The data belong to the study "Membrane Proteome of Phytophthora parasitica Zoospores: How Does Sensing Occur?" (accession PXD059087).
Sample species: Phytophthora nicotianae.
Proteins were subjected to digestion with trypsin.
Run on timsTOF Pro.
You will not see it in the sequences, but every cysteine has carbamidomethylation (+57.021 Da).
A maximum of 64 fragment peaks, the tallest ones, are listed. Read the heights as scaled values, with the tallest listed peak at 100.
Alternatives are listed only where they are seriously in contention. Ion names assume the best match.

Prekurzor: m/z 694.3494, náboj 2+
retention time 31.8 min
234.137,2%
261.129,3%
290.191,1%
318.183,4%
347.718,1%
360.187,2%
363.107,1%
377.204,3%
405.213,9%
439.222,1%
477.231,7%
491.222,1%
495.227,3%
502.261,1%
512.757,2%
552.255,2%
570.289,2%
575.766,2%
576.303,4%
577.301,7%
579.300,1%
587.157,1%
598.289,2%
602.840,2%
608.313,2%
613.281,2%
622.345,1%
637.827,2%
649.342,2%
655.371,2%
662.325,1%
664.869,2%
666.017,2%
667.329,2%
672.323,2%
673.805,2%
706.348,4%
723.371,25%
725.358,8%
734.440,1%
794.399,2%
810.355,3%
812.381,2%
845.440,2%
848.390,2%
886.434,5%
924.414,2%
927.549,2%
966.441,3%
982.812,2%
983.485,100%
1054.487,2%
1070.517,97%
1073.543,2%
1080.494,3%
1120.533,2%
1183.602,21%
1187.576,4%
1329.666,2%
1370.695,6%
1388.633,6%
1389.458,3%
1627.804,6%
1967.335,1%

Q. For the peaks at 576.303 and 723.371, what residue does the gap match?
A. The separation is 147.068, consistent with phenylalanine (F) at residue mass 147.068.

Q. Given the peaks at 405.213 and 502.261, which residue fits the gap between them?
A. A residue mass of 97.053, that of proline (P), matches the observed gap of 97.048.

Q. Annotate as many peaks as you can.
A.
* 290.19 = a(3)
* 318.18 = b(3)
* 405.21 = b(4)
* 477.23 = y(4)
* 495.23 = SPYF internal
* 502.26 = b(5)
* 576.30 = y(5)
* 608.31 = PYFVT internal
* 706.35 = y(6)-NH3
* 723.37 = y(6)
* 794.40 = b(7)-H2O
* 886.43 = y(7)
* 983.49 = y(8)
* 1070.52 = y(9)
* 1183.60 = y(10)

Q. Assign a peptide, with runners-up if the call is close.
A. GFISPYFVTDNK, near certain

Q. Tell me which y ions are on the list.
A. y4, y5, y6, y7, y8, y9 and y10.